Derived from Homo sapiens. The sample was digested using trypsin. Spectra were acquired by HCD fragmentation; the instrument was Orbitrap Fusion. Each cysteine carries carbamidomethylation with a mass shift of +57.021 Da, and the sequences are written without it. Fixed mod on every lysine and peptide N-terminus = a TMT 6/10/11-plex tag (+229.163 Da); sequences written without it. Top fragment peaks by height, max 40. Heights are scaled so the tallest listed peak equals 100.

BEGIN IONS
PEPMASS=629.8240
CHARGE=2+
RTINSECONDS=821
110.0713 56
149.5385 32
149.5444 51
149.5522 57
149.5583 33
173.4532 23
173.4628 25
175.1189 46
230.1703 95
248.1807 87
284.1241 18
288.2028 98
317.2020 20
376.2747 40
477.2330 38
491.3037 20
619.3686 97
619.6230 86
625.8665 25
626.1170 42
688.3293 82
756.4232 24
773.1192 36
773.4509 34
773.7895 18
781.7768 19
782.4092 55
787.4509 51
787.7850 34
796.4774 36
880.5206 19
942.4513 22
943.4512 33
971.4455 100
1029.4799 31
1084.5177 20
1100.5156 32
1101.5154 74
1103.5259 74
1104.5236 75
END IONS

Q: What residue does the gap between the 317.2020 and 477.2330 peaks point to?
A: Measured gap 160.0310 versus residue mass 160.0306: a match to cysteine (C) with carbamidomethylation.

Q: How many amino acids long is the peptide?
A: It has 9 residues.

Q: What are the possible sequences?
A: SCPNPGEIR
Chance of being right: 0.99
Alternatives: none

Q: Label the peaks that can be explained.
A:
175.1189  y1
230.1703  cleaved tag
284.1241  PGE internal
288.2028  y2
317.2020  b1
477.2330  b2
688.3293  b4
782.4092  y7
942.4513  y8
943.4512  a7
971.4455  b7

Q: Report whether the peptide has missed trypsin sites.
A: Zero missed sites.